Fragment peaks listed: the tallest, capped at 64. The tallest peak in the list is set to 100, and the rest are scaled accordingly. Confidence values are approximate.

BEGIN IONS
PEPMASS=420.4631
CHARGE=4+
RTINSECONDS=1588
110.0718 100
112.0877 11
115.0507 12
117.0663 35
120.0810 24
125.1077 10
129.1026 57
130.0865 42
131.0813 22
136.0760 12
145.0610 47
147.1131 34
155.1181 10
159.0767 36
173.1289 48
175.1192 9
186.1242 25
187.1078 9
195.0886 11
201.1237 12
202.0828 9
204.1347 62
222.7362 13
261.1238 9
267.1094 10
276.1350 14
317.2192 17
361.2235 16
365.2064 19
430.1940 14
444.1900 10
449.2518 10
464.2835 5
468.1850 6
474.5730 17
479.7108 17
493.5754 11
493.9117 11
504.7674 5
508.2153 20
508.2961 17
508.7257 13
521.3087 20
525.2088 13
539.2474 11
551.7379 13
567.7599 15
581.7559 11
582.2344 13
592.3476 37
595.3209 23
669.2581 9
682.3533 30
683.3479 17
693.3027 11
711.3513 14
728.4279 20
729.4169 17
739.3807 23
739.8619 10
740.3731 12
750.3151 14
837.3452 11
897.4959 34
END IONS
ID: LSGGGSGHEPAHAGFIGK - 0.99
Mods: none
Monoisotopic mass: 1677.8223 Da
Error: +0.6 ppm
Share of listed intensity explained: 60%
Source protein: Triokinase/FMN cyclase (TKFC, Q3LXA3)
Taxon: Homo sapiens
Neutral mass: 1677.823 Da
Matched peaks: 110.0718 (H immonium) | 115.0507 (internal-GG) | 117.0663 (internal-SG-CO) | 120.0810 (F immonium) | 129.1026 (y1-H2O) | 130.0865 (y1-NH3) | 145.0610 (internal-SG) | 147.1131 (y1) | 173.1289 (a2) | 186.1242 (y2-H2O) | 187.1078 (y2-NH3) | 195.0886 (internal-GH) | 201.1237 (b2) | 202.0828 (internal-SGG) | 204.1347 (y2) | 267.1094 (internal-HE) | 276.1350 (internal-AGF) | 317.2192 (y3) | 365.2064 (y7++) | 449.2518 (y9++) | 464.2835 (y4) | 474.5730 (y15+++) | 493.5754 (y16+++) | 493.9117 (y16+++ isotope) | 504.7674 (y10-H2O++) | 521.3087 (y5) | 592.3476 (y6) | 711.3513 (y15++) | 739.8619 (y16++) | 897.4959 (y9)

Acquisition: The sample is from Homo sapiens. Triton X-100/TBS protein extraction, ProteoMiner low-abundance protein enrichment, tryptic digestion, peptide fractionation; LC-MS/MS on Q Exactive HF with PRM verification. Sample conditions: material: liver tissue; method: LC-MS/MS, Q Exactive HF. Note that fragmentation was by HCD.